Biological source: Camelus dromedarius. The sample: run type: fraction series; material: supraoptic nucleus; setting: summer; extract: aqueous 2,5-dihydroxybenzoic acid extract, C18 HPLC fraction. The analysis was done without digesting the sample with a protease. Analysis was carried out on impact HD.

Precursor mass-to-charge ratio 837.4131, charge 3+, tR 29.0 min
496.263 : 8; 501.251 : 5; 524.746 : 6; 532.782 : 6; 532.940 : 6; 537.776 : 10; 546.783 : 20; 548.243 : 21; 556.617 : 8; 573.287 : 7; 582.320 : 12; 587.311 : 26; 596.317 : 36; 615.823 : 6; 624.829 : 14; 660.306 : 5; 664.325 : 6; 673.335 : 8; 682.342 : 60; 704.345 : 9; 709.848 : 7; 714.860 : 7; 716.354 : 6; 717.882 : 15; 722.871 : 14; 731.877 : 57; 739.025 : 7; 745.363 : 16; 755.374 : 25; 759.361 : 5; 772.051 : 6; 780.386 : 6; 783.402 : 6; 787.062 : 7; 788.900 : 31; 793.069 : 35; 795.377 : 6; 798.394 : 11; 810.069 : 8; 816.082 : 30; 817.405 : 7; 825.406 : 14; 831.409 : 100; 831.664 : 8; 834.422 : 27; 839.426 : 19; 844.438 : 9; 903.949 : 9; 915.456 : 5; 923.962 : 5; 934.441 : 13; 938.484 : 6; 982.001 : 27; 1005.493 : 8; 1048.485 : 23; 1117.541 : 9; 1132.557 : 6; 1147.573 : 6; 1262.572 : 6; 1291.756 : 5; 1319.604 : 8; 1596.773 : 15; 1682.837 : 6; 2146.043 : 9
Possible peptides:
* IYSHYKQATVGDVNTERPGM(ox)LD, high
Formula: C108H168N30O37S; Precursor error: +10.6 ppm; Share of listed intensity explained: 68%; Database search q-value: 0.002; From protein: Acyl-CoA-binding protein (Cadr_000006694, A0A5N4E7I5); Location: 28-49; Taxon: Camelus dromedarius; Observed mass: 2509.217 Da; Order taken from the database: I1-Y2, K6-A8, P18-M20, L21-D22
Labelled peaks: 496.263 [b_8^2+], 501.251 [b_4], 524.746 [y_9^2+], 537.776 [b_9-H2O^2+], 546.783 [b_9^2+], 548.243 [y_5], 587.311 [b_10-H2O^2+], 596.317 [b_10^2+], 615.823 [b_11-H2O^2+], 624.829 [b_11^2+], 660.306 [y_12^2+], 673.335 [b_12-H2O^2+], 682.342 [b_12^2+], 704.345 [y_6], 709.848 [y_13^2+], 716.354 [y_19^3+], 722.871 [b_13-H2O^2+], 731.877 [b_13^2+], 745.363 [y_20^3+], 780.386 [b_14-NH3^2+], 788.900 [b_14^2+], 816.082 [parent-CH4SO^3+], 831.409 [parent-H2O^3+], 839.426 [b_15^2+], 903.949 [b_16^2+], 915.456 [y_17-NH3^2+], 923.962 [y_17^2+], 934.441 [y_8], 982.001 [b_17^2+], 1005.493 [y_18^2+], 1048.485 [y_9], 1117.541 [y_20^2+], 1132.557 [b_20^2+], 1262.572 [y_11], 1319.604 [y_12]